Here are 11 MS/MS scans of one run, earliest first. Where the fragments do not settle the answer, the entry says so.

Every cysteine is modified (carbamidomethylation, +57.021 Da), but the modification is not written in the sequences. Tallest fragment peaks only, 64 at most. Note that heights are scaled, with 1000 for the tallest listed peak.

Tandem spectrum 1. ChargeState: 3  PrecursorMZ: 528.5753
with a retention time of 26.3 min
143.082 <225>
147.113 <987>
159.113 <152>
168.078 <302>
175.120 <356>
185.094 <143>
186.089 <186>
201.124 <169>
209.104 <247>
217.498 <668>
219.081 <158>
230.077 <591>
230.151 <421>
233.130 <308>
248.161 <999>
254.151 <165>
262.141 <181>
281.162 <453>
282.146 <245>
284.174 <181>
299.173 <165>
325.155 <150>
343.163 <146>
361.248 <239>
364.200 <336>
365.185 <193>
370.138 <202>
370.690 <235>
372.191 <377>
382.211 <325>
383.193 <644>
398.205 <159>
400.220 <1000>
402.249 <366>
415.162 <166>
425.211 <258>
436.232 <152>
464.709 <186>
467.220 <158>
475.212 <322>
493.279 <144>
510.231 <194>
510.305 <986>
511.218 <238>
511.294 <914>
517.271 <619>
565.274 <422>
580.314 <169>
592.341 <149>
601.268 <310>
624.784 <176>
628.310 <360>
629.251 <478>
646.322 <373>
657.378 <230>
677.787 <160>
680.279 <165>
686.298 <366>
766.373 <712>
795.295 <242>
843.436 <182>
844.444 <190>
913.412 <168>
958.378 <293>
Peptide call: AHVQEFGSVDDDHK
Est. probability: 0.60
Peak assignments:
y1: 147.113
b2: 209.104
y2: 284.174
b4: 436.232
y9 2+: 510.231
b5: 565.274
y5: 629.251

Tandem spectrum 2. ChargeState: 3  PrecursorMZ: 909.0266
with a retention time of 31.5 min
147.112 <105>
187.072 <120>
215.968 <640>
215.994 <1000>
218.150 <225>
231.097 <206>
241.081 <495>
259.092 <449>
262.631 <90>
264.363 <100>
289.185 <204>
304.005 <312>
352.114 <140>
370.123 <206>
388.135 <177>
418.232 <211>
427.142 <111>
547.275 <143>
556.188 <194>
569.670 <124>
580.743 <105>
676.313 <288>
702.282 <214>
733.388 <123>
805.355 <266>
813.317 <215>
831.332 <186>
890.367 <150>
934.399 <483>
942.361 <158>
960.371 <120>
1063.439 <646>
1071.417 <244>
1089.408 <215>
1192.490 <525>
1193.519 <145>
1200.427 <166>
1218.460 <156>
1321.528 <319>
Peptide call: EEEGEKEEEEGQEEEEEEEEAAK with an M+1 precursor
Est. probability: 0.99
Modified residues: none | Elemental formula: C107H162N26O57 | Cleavages seen: 18 of 22
Peak assignments:
y1: 147.112
EG internal: 187.072
y2: 218.150
a2: 231.097
b2-H2O: 241.081
b2: 259.092
y3: 289.185
b3-H2O: 370.123
b3: 388.135
y4: 418.232
b4-H2O: 427.142
y5: 547.275
b5-H2O: 556.188
y6: 676.313
b6: 702.282
y7: 805.355
b7-H2O: 813.317
b7: 831.332
y8: 934.399
b8-H2O: 942.361
b8: 960.371
y9: 1063.439
b9-H2O: 1071.417
b9: 1089.408
y10: 1192.490
b10: 1218.460
y11: 1321.528

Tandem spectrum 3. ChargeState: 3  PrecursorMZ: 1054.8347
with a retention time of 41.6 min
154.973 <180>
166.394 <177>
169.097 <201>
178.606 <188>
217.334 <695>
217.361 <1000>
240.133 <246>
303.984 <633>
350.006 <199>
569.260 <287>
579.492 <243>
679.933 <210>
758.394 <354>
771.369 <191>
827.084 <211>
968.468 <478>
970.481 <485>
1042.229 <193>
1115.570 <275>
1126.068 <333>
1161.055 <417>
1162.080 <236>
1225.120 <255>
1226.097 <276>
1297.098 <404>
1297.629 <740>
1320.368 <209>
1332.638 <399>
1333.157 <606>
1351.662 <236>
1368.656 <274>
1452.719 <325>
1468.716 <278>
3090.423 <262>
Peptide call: EEPAAAGSGAASPAAAEKDEPAAAAPDAGASPVEK with an M+1 precursor
Est. probability: 0.60
Peak assignments:
PAA internal: 240.133
b6: 569.260
y8: 758.394
y33 3+: 968.468
y10: 970.481
y25 2+: 1161.055
y27 2+: 1225.120
y29 2+: 1297.098
y30 2+: 1332.638
y15: 1351.662

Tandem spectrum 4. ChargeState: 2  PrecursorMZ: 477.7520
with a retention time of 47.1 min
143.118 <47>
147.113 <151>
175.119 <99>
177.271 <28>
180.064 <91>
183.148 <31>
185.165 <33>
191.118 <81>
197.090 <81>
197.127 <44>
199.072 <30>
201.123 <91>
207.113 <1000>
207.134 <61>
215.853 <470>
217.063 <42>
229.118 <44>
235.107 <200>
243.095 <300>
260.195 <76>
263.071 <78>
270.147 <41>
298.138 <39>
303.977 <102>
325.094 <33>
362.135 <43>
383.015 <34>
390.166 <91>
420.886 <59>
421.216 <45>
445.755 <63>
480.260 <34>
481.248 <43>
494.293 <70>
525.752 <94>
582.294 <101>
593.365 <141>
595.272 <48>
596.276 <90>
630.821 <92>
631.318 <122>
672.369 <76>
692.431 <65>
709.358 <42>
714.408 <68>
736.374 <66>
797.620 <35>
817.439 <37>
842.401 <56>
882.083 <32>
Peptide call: M(ox)DVVYALK
Est. probability: 0.80
Peak assignments:
y1: 147.113
b2-CH4SO: 199.072
y2: 260.195
b2: 263.071
b3-CH4SO: 298.138
b3: 362.135
y4: 494.293
y5: 593.365
y6: 692.431

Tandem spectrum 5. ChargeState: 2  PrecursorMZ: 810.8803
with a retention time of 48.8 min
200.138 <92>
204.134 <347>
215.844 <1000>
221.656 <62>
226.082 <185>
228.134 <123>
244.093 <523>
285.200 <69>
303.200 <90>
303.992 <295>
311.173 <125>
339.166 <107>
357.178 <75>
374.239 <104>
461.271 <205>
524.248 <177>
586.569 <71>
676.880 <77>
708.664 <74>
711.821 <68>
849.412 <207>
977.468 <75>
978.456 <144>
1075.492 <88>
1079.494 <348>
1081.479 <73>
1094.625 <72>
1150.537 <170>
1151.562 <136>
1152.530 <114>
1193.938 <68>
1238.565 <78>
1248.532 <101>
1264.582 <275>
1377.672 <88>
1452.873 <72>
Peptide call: ENINATEN(deam)CISAVGK
Est. probability: 0.95
Modified residues: deamidation on N8 | Elemental formula: C65H109N19O27S | Cleavages seen: 10 of 14
Peak assignments:
NI-CO internal: 200.138
y2: 204.134
b2-H2O: 226.082
NI internal: 228.134
b2: 244.093
y3: 303.200
b3-H2O: 339.166
b3: 357.178
y4: 374.239
y5: 461.271
b5-H2O: 524.248
y8: 849.412
y9: 978.456
y10: 1079.494
y11: 1150.537
y12: 1264.582
y13: 1377.672

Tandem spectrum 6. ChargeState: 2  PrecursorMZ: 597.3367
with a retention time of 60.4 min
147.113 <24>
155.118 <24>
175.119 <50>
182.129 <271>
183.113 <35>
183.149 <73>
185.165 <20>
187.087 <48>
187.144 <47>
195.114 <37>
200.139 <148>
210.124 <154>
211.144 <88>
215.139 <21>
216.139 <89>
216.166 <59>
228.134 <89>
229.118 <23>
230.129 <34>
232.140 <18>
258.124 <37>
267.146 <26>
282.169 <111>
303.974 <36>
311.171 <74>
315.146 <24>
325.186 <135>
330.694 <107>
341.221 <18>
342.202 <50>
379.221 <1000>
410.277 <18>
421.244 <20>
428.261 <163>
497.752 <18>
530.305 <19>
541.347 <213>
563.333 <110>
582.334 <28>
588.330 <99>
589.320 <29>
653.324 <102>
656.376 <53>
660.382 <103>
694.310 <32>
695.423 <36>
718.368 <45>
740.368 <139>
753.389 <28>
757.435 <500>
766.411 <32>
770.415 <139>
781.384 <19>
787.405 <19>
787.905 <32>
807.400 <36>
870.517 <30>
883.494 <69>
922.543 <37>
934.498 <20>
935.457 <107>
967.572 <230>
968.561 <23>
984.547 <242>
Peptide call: QVT(-h2o)INDLPVGR
Est. probability: 0.45
Peak assignments:
y1: 175.119
a2: 200.139
b2-H2O: 210.124
b2: 228.134
y2: 232.140
b3: 311.171
y4: 428.261
y5: 541.347
p-H2O 2+: 588.330
b6: 653.324
y6: 656.376
y7-NH3: 753.389
b7: 766.411
y7: 770.415
y8: 883.494

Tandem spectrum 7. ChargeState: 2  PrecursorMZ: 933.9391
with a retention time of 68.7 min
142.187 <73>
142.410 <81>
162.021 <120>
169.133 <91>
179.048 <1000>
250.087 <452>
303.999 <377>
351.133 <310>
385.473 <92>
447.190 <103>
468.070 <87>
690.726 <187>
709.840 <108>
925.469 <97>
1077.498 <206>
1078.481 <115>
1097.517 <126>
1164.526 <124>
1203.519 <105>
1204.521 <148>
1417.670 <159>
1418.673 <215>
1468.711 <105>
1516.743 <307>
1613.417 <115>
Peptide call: ESTFGYVHGVSGPVVTAC
Est. probability: 0.90
Modified residues: only the fixed ones | Elemental formula: C82H123N21O27S | Cleavages seen: 6 of 17
Peak assignments:
y1: 179.048
y2: 250.087
y3: 351.133
b4-H2O: 447.190
b10: 1077.498
b11: 1164.526
b14: 1417.670
b14 M+1: 1418.673
b15: 1516.743

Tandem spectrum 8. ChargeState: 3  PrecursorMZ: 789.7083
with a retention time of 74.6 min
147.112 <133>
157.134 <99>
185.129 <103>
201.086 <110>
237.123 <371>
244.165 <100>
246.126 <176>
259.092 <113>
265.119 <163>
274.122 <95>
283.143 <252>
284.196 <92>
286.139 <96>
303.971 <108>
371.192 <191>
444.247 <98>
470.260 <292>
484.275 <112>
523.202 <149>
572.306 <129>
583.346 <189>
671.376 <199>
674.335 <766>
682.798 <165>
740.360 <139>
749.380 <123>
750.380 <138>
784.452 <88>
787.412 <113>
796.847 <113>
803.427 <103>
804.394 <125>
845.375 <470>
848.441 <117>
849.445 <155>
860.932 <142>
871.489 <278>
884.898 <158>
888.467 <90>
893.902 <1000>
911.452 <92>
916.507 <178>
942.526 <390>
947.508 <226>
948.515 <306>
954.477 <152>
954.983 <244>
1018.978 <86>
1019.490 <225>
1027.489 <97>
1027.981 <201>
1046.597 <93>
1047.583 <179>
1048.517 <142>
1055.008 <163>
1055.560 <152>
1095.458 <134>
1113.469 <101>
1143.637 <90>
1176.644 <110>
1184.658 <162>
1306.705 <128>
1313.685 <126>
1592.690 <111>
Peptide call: EEAESTLQSFRQDVDN(deam)ASLAR
Est. probability: 0.60
Other possibilities: EEAESTLQSFRQ(deam)DVDNASLAR (0.25)
Too few site-determining ions to place the modification firmly.
Peak assignments (top candidate):
b2: 259.092
y13 2+: 740.360
y14 2+: 804.394
y15 2+: 860.932
y16 2+: 911.452
y17 2+: 954.983
y18 2+: 1019.490
y19 2+: 1055.008

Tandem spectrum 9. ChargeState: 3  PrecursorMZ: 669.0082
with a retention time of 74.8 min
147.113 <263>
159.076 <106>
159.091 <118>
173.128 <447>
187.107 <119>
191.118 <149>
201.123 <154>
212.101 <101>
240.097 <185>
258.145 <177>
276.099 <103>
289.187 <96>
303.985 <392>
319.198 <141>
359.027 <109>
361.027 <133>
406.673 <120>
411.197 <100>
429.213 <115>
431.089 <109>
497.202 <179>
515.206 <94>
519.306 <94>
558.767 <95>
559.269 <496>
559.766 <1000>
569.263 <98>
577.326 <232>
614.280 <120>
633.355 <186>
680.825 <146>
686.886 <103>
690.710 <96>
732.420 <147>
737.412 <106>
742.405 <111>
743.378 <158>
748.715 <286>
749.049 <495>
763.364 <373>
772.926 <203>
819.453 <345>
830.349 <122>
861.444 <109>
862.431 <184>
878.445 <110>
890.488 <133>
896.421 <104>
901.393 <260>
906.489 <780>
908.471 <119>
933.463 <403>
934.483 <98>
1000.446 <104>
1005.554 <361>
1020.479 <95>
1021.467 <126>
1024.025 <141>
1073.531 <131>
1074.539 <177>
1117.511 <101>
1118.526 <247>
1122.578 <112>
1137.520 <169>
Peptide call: EQAN(deam)AVSEAVVSSVNTVATK
Est. probability: 0.95
Modified residues: deamidation on N4 | Elemental formula: C83H141N23O34 | Cleavages seen: 12 of 19
Peak assignments:
y1: 147.113
y4-NH3 2+: 201.123
b2-H2O: 240.097
AVS internal: 258.145
y3: 319.198
b5-H2O: 497.202
b5: 515.206
y5: 519.306
b6: 614.280
y6: 633.355
y7: 732.420
y8: 819.453
b8: 830.349
b9: 901.393
y9: 906.489
b10: 1000.446
y10: 1005.554

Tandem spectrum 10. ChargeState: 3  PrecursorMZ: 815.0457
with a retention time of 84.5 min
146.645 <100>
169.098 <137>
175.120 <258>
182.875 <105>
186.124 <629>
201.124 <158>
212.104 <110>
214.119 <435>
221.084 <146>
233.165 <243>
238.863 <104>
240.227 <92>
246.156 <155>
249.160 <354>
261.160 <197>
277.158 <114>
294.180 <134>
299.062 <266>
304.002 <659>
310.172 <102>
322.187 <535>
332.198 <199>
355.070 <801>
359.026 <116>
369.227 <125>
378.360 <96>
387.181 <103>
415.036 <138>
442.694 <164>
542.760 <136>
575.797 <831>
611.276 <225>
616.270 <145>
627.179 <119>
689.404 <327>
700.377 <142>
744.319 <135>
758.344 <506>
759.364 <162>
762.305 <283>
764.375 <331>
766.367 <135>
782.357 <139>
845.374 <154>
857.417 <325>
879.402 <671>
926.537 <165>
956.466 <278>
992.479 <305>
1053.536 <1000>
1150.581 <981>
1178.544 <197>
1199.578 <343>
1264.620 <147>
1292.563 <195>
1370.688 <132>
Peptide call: NVTESPSFSGGDNPPVVFSSDFR with an M+1 precursor
Est. probability: 0.90
Modified residues: none | Elemental formula: C107H156N28O38 | Cleavages seen: 10 of 22
Peak assignments:
y1: 175.120
a2: 186.124
VT internal: 201.124
NP internal: 212.104
b2: 214.119
PPV internal: 294.180
y2: 322.187
y10 2+: 575.797
y5: 611.276
y6: 758.344
y15-NH3 2+: 782.357
b8-NH3: 845.374
y7: 857.417
y8: 956.466
y9: 1053.536
y10: 1150.581
y11: 1264.620
b13: 1292.563

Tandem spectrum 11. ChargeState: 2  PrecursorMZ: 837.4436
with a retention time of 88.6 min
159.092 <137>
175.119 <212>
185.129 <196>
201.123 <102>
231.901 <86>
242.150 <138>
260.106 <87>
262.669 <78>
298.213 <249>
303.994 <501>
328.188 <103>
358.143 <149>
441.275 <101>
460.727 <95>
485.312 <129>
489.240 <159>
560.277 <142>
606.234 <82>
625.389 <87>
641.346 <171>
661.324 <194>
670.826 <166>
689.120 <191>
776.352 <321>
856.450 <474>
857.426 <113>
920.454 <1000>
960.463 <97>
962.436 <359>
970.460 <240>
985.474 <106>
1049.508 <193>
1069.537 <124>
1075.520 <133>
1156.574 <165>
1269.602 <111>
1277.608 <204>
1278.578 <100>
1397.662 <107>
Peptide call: TVRLQLWDTAGQER with an M+1 precursor
Est. probability: 0.99
Modified residues: none | Elemental formula: C72H117N23O23 | Cleavages seen: 8 of 13
Peak assignments:
Imm-W: 159.092
y1: 175.119
b2: 201.123
y4: 489.240
y5: 560.277
y6: 661.324
y7: 776.352
y8: 962.436
y9: 1075.520

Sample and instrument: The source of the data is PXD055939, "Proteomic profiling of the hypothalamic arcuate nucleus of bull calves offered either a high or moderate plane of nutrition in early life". organism=Bos taurus. Sample conditions: material: hypothalamic arcuate nucleus. The digesting enzyme was trypsin. MS/MS on Q Exactive HF, fragmentation by HCD.